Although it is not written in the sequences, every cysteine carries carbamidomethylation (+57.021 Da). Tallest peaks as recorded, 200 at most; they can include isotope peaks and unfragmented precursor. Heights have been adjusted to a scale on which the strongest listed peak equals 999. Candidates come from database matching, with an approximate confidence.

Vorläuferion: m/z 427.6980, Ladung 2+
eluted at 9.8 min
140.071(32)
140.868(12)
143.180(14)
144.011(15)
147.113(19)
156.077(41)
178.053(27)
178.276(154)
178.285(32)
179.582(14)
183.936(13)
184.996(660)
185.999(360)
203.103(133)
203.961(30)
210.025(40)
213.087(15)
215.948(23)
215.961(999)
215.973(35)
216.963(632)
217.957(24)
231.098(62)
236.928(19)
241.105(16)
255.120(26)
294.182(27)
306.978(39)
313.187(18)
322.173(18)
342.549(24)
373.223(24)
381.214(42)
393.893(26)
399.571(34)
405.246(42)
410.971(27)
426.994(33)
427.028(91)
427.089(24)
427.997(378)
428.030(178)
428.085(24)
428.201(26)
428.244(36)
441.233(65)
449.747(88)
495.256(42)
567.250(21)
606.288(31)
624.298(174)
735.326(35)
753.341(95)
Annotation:
m/z 147.113: y(1) +K
m/z 294.182: y(2) +F
m/z 381.214: y(3) +S
m/z 495.256: y(4) +N
m/z 624.298: y(5) +E
m/z 753.341: y(6) +E
m/z 231.098: b(2) +TE
m/z 606.288: y(5)-H2O
m/z 735.326: y(6)-H2O
m/z 213.087: b(2)-H2O
m/z 203.103: a(2)
Best candidate: TEENSFK (prob. 99%)
Theoretical neutral mass: 853.3818 Da | Bonds covered: 6 of 6 | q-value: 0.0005 | Protein match: Kinetochore protein Nuf2 (NUF2, Q9BZD4) | Observed mass: 853.381 Da | Order not shown by the fragments: none

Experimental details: The study covers Homo sapiens and Mus musculus. Proteins were proteolysed with trypsin. Peptides were fragmented with HCD and the spectra were recorded on Orbitrap Fusion Lumos.